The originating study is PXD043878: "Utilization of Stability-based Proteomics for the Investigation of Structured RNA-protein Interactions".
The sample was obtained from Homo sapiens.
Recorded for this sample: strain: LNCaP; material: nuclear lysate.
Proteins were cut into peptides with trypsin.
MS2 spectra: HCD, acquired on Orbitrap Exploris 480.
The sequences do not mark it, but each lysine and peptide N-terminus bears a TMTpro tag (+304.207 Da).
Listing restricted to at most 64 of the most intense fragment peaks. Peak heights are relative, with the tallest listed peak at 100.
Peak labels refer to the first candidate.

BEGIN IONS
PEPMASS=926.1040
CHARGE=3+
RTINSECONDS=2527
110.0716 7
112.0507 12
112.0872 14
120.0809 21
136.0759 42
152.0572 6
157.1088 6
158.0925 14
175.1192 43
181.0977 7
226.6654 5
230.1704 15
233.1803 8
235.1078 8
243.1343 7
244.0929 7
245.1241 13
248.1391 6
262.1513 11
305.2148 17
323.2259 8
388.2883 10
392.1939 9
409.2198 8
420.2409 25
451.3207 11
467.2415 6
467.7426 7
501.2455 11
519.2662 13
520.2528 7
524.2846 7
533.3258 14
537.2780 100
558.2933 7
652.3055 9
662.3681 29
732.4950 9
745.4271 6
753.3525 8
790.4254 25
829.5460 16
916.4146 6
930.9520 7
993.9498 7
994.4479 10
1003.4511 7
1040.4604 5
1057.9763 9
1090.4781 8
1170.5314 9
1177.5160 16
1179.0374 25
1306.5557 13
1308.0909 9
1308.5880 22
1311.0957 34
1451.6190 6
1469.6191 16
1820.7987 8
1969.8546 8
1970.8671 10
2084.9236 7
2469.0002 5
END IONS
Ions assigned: {"537.2780": "y4", "175.1192": "y1", "136.0759": "imm Y", "662.3681": "b3", "1179.0374": "y19(2+)", "790.4254": "b4", "420.2409": "b1", "120.0809": "imm F", "305.2148": "whole tag", "1177.5160": "y10", "1469.6191": "y12", "112.0872": "imm R-NH3", "158.0925": "y1-NH3", "533.3258": "b2", "245.1241": "y2-NH3", "1306.5557": "y11", "519.2662": "y4-H2O", "262.1513": "y2", "1970.8671": "y16-NH3 M+1", "994.4479": "y16(2+) M+1", "652.3055": "y5", "1170.5314": "y19-NH3(2+)", "1057.9763": "y17(2+)", "392.1939": "y3-NH3", "1090.4781": "y9", "409.2198": "y3", "235.1078": "int FS", "753.3525": "y6", "1969.8546": "y16-NH3", "520.2528": "y4-NH3", "243.1343": "int LE", "993.9498": "y16(2+)", "244.0929": "int DQ", "1003.4511": "y8", "930.9520": "b13(2+)", "916.4146": "y7", "1451.6190": "y12-H2O", "157.1088": "y1-H2O"}
First choice: DLEQPTYRYESSSYTDQFSR
Confidence: near certain, 99%
Close rivals: none
Modifications: only the fixed ones
Backbone bonds with an ion: 16 of 19
Species: Homo sapiens
Observed mass: 2775.290 Da
Order taken from the database: P5-R8